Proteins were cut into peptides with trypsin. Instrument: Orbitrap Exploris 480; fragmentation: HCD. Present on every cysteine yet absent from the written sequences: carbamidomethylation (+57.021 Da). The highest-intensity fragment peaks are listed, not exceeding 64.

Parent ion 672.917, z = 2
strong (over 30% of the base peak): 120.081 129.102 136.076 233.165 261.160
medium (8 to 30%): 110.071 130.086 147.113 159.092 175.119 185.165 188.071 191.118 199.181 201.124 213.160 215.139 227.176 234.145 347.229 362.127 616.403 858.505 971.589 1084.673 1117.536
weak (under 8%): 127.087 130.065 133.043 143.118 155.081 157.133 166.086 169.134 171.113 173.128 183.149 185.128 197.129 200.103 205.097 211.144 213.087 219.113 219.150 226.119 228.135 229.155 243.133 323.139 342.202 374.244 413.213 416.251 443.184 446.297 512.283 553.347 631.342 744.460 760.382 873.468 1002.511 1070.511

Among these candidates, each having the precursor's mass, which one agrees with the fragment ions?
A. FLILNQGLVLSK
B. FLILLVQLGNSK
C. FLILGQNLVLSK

Choice A (FLILNQGLVLSK). Tally of matched b and y ions: 11 for A, 7 for B and 9 for C.

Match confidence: 99%
Matched peaks:
120.081,immonium F
129.102,y1-H2O
130.086,y1-NH3
143.118,internal GL-CO
147.113,y1
171.113,internal GL
173.128,internal LS-CO
185.165,internal LV-CO
199.181,internal LI-CO
201.124,internal LS
213.160,internal LV
227.176,internal LI
228.135,internal LN
233.165,a2
234.145,y2
261.160,b2
347.229,y3
374.244,b3
413.213,internal LNQG
446.297,y4
616.403,y6
744.460,y7
858.505,y8
971.589,y9
1084.673,y10